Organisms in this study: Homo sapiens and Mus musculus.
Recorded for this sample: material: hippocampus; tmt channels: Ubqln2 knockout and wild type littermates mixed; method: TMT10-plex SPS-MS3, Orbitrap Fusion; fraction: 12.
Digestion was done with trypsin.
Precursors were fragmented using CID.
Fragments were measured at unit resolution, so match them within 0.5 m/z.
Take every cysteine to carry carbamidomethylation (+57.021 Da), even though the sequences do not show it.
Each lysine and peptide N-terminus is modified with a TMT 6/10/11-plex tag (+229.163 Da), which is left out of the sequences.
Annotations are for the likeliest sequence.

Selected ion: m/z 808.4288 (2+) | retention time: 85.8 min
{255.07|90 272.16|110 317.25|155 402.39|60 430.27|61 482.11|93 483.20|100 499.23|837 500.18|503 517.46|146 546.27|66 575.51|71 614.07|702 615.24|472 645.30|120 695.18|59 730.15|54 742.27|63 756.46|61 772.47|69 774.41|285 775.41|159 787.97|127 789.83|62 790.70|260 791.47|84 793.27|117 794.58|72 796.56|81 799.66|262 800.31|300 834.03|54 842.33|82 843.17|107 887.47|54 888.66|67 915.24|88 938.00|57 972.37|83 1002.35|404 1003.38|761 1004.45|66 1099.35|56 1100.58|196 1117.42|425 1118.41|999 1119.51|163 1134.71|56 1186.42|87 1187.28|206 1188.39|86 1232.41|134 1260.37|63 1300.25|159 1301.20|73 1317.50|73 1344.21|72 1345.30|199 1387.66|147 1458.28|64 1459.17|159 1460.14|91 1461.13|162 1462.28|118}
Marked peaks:
| m/z | ion |
|---|---|
| 272.16 | y2 |
| 614.07 | y5 |
| 772.47 | y7 |
| 887.47 | y8 |
| 1002.35 | b8 |
| 255.07 | y2-17 |
| 482.11 | y4-18 |
| 483.20 | y4-17 |
| 1099.35 | b9-17 |
| 800.31 | precursor-17^2 |
Matches:
1. TSPTLDSANDLPR | uncertain
Measured neutral mass: 1614.843 Da